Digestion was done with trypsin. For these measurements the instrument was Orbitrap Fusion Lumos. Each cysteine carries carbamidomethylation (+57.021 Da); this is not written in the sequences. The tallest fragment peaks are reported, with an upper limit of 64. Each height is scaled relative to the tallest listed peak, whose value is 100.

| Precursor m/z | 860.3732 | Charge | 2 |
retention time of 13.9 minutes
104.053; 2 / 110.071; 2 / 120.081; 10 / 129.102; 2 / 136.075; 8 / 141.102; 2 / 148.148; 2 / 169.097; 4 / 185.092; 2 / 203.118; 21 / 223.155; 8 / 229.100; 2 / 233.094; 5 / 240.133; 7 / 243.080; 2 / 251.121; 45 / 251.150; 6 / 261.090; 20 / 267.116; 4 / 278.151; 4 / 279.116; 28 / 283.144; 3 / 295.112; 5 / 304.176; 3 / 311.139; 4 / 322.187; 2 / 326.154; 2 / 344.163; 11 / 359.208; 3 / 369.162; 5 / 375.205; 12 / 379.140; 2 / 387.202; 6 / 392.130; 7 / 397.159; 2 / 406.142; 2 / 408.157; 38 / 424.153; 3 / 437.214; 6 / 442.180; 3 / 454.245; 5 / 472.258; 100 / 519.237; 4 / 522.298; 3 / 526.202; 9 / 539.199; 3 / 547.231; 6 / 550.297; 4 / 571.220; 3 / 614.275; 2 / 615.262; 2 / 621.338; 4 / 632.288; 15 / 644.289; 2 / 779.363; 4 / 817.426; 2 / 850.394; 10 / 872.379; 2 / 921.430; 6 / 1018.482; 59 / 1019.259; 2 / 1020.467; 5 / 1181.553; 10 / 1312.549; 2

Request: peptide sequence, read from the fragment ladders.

Since the precursor at m/z 860.3732 has charge 2+, its neutral mass is 1718.732 Da.

y ions read from the C-terminal end; the starting point is water plus a proton (19.018):
y2 278.151: +259.133 = a gap that may be K + M (this step gives no order)
y3 375.205: +97.054 = P
y4 472.258: +97.053 = P
y5 632.288: +160.030 = C(+57.02)
y6 779.363: +147.075 = F
y7 850.394: +71.031 = A
y8 921.430: +71.036 = A
y9 1018.482: +97.052 = P
y10 1181.553: +163.071 = Y
Last y ion to MH+: 538.19 = an unread stretch

Start at 1.007 (a proton) and follow the b series from the N-terminus:
b2 279.116: +278.109 = a gap that may be D + Y, or F + M (this step gives no order)
b3 408.157: +129.041 = E
b4 539.199: +131.042 = M

Partial sequence: (278.109 Da)EMYPAAFCPP(259.133 Da).

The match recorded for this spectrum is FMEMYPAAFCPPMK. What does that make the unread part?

Gap 278.109 -> FM (278.109)
Gap 259.133 -> MK (259.135)
Calculated mass 1718.733 Da; observed 1718.732 Da.

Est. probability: 99%
Fragment ions:
| m/z | ion |
|---|---|
| 104.053 | imm. M |
| 120.081 | imm. F |
| 129.102 | y1-H2O |
| 136.075 | imm. Y |
| 141.102 | internal PA-CO |
| 169.097 | internal PA |
| 229.100 | internal PM |
| 233.094 | internal ME-CO |
| 240.133 | internal PAA |
| 243.080 | internal ME-H2O |
| 251.121 | a2 |
| 261.090 | internal ME |
| 267.116 | internal MY-CO |
| 278.151 | y2 |
| 279.116 | b2 |
| 295.112 | internal MY |
| 326.154 | internal PPM |
| 375.205 | y3 |
| 379.140 | internal AFC |
| 387.202 | internal PAAF |
| 392.130 | internal MEM |
| 406.142 | internal EMY-H2O |
| 408.157 | b3 |
| 424.153 | internal EMY |
| 454.245 | y4-H2O |
| 472.258 | y4 |
| 539.199 | b4 |
| 547.231 | internal PAAFC |
| 615.262 | y5-NH3 |
| 632.288 | y5 |
| 644.289 | internal PAAFCP |
| 779.363 | y6 |
| 850.394 | y7 |
| 921.430 | y8 |
| 1018.482 | y9 |
| 1181.553 | y10 |